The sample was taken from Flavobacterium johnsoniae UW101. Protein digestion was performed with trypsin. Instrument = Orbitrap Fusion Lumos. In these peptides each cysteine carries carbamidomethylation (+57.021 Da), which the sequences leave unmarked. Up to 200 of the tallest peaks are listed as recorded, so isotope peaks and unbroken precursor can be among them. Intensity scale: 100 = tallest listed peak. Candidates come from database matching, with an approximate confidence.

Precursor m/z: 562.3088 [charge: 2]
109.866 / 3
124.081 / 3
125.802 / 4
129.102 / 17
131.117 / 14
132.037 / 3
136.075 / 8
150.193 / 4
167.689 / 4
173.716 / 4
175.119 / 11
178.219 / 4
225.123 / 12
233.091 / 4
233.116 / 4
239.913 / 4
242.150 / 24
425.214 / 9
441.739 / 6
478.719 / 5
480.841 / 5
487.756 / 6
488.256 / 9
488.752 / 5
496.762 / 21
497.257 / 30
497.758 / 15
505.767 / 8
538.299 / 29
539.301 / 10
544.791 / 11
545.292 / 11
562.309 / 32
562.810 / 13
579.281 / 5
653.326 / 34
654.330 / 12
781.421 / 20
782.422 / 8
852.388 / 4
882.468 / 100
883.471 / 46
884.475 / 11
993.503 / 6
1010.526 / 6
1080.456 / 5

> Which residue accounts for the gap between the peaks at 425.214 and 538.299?
The spacing comes out at 113.085. That corresponds to leucine or isoleucine (L/I), residue mass 113.084.

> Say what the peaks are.
136.075 = Imm-Y, 175.119 = y1, 225.123 = b2-NH3, 242.150 = b2, 425.214 = y3, 441.739 = y7^2, 496.762 = y8-H2O^2, 497.257 = y8-NH3^2, 497.758 = y8-NH3^2 isotope, 505.767 = y8^2, 538.299 = y4, 539.301 = y4 isotope, 562.309 = precursor^2, 562.810 = precursor^2 isotope, 653.326 = y5, 654.330 = y5 isotope, 781.421 = y6, 782.422 = y6 isotope, 882.468 = y7, 883.471 = y7 isotope, 884.475 = y7 2nd isotope, 993.503 = y8-NH3, 1010.526 = y8

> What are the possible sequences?
IQTKDLSYR (very strong)